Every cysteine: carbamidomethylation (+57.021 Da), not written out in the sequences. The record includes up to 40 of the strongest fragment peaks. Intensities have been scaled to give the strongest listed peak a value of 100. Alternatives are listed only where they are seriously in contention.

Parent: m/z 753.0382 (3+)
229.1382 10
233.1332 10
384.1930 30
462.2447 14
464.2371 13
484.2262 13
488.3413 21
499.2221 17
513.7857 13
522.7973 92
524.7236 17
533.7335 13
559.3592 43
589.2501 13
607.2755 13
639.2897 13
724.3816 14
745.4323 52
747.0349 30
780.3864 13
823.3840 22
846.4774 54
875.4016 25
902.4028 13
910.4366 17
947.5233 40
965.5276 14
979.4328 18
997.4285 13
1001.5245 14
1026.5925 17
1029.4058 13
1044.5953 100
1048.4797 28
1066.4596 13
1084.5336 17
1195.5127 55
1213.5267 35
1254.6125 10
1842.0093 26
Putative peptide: VFHYFESSSEPTTWASIIR - 0.90
Modified residues: none
Elemental formula: C105H149N25O31
Mass error: +3.4 ppm
Explained intensity: 63%
Species: Mus musculus
Annotated peaks:
229.1382 10 ?
233.1332 10 ?
384.1930 30 ?
462.2447 14 ?
464.2371 13 ?
484.2262 13 ?
488.3413 21 ?
499.2221 17 b8++
513.7857 13 y9-H2O++
522.7973 92 y9++
524.7236 17 ?
533.7335 13 b9-H2O++
559.3592 43 y5+
589.2501 13 ?
607.2755 13 ?
639.2897 13 ?
724.3816 14 ?
745.4323 52 y6+
747.0349 30 parent-H2O+++
780.3864 13 ?
823.3840 22 b6+
846.4774 54 y7+
875.4016 25 ?
902.4028 13 ?
910.4366 17 ?
947.5233 40 y8+
965.5276 14 ?
979.4328 18 b8-H2O+
997.4285 13 b8+
1001.5245 14 ?
1026.5925 17 y9-H2O+
1029.4058 13 ?
1044.5953 100 y9+
1048.4797 28 ?
1066.4596 13 b9-H2O+
1084.5336 17 ?
1195.5127 55 b10-H2O+
1213.5267 35 b10+
1254.6125 10 ?
1842.0093 26 ?

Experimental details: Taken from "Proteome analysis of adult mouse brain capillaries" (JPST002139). Material from Mus musculus was analysed. Sample conditions: time: adult. The protease used was trypsin. Spectrometer: TripleTOF 5600.